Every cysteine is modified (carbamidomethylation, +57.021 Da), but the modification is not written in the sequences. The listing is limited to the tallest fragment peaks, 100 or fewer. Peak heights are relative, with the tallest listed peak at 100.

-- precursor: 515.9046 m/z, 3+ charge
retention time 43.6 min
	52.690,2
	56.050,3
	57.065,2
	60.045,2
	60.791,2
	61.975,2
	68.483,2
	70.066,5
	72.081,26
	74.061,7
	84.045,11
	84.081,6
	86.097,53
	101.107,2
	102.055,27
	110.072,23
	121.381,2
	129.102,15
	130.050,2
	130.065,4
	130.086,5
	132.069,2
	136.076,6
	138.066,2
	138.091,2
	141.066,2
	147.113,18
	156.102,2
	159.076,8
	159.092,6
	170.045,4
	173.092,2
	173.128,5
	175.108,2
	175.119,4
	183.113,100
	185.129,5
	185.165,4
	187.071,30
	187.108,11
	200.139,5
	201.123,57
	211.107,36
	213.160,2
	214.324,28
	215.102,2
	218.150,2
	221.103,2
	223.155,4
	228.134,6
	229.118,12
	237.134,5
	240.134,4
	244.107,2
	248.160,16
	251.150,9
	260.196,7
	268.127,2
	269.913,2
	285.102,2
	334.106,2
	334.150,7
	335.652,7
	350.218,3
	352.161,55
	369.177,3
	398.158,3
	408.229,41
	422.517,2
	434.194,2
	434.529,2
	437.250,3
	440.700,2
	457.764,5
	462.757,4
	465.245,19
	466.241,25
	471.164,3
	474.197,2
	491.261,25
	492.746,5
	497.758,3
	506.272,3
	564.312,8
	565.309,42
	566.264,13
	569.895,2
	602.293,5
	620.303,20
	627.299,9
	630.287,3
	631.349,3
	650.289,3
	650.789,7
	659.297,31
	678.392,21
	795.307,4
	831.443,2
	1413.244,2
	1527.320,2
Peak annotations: 72.081 -> imm(V), 74.061 -> y1(2+), 84.045 -> imm(E-H2O), 84.081 -> imm(K-NH3), 86.097 -> imm(L/I), 101.107 -> imm(K), 102.055 -> a1, 110.072 -> imm(H), 129.102 -> y1-H2O, 130.086 -> y1-NH3, 147.113 -> y1, 159.092 -> imm(W), 201.123 -> a2, 211.107 -> b2-H2O, 229.118 -> b2, 248.160 -> y2, 268.127 -> b3-H2O, 334.106 -> internal GEM[Oxidation], 398.158 -> b7-H2O(2+), 471.164 -> internal GEM[Oxidation]H, 474.197 -> internal EGWT, 491.261 -> y4, 492.746 -> y8(2+), 566.264 -> y9(2+), 602.293 -> y5-H2O, 620.303 -> y5, 627.299 -> y11-CH4SO(2+), 650.289 -> y11-H2O(2+), 650.789 -> y11-NH3(2+), 659.297 -> y11(2+), 795.307 -> b7-H2O
Match: EVGEM[Oxidation]HNIEGWTK
Certainty: 0.99
Molecular formula: C66H100N18O23S
Monoisotopic mass: 1544.6929 Da
Explained intensity: 44%
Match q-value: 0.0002
Source protein: Alpha-amylase (CNAG_03146, J9VPG5)
Position in protein: 196-208
Neutral mass: 1544.692 Da
Order not shown by the fragments: E1-V2, G3-E4, H6-I8, G10-W11
Probable co-eluting peptide: DVHIVGYAR, 2+, precursor 515.28. Ions: 175.119 -> y1, 215.102 -> b2, 352.161 -> b3, 465.245 -> b4, 466.241 -> y4, 564.312 -> b5, 565.309 -> y5, 678.392 -> y6

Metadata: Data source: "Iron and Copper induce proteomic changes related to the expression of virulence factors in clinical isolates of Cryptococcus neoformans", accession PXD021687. This one is from Cryptococcus neoformans VNI. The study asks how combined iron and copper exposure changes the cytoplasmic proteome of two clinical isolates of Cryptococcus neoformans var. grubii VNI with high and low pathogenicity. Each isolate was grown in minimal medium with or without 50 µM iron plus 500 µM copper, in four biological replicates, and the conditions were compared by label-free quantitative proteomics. Sample details: strain: clinical isolate 2807 (VNI); material: cytoplasmic protein extract of yeast cells; medium: minimal medium. Cleavage enzyme: trypsin. The instrument in this experiment was Q Exactive HF.